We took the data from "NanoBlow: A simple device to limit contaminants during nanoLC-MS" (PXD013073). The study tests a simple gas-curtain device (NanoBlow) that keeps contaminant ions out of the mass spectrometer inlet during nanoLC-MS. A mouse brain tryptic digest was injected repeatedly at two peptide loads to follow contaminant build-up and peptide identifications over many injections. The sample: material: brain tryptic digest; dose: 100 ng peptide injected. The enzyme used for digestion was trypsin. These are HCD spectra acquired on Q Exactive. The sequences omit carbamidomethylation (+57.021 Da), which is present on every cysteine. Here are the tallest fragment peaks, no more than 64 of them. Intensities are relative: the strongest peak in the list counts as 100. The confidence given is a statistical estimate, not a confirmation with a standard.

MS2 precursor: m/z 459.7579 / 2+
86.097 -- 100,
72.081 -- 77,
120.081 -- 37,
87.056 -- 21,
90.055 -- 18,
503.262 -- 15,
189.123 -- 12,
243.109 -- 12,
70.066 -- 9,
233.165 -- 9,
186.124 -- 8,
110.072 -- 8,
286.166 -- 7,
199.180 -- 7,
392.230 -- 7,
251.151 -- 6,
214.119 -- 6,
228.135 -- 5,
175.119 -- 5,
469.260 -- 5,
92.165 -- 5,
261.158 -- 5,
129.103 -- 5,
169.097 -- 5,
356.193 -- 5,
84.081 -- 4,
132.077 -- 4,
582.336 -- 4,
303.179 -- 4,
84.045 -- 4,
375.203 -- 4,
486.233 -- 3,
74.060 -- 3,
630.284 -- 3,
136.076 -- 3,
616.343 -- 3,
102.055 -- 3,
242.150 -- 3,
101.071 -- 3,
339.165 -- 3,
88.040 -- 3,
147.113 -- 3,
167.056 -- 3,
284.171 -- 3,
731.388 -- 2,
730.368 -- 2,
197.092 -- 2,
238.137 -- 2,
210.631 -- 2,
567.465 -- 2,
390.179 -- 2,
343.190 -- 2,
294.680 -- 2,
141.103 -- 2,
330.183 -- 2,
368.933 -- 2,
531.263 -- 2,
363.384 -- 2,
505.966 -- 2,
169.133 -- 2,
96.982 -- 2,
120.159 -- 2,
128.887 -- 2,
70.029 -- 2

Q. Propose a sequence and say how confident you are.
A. LFNQINVA - 98%

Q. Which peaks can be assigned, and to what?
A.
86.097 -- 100 imm L/I,
72.081 -- 77 imm V,
120.081 -- 37 imm F,
87.056 -- 21 imm N,
90.055 -- 18 y1,
503.262 -- 15 b4,
189.123 -- 12 y2,
243.109 -- 12 internal NQ,
70.066 -- 9 n/a,
233.165 -- 9 a2,
186.124 -- 8 internal NV-CO,
110.072 -- 8 n/a,
286.166 -- 7 n/a,
199.180 -- 7 n/a,
392.230 -- 7 n/a,
251.151 -- 6 n/a,
214.119 -- 6 internal NV,
228.135 -- 5 internal IN,
175.119 -- 5 n/a,
469.260 -- 5 n/a,
92.165 -- 5 n/a,
261.158 -- 5 b2,
129.103 -- 5 n/a,
169.097 -- 5 n/a,
356.193 -- 5 internal NQI,
84.081 -- 4 n/a,
132.077 -- 4 n/a,
582.336 -- 4 n/a,
303.179 -- 4 n/a,
84.045 -- 4 imm Q-NH3,
375.203 -- 4 b3,
486.233 -- 3 b4-NH3,
74.060 -- 3 n/a,
630.284 -- 3 n/a,
136.076 -- 3 n/a,
616.343 -- 3 b5,
102.055 -- 3 n/a,
242.150 -- 3 internal QI,
101.071 -- 3 imm Q,
339.165 -- 3 n/a,
88.040 -- 3 n/a,
147.113 -- 3 n/a,
167.056 -- 3 n/a,
284.171 -- 3 n/a,
731.388 -- 2 n/a,
730.368 -- 2 n/a,
197.092 -- 2 n/a,
238.137 -- 2 n/a,
210.631 -- 2 n/a,
567.465 -- 2 n/a,
390.179 -- 2 internal FNQ,
343.190 -- 2 n/a,
294.680 -- 2 n/a,
141.103 -- 2 n/a,
330.183 -- 2 n/a,
368.933 -- 2 n/a,
531.263 -- 2 n/a,
363.384 -- 2 n/a,
505.966 -- 2 n/a,
169.133 -- 2 n/a,
96.982 -- 2 n/a,
120.159 -- 2 n/a,
128.887 -- 2 n/a,
70.029 -- 2 n/a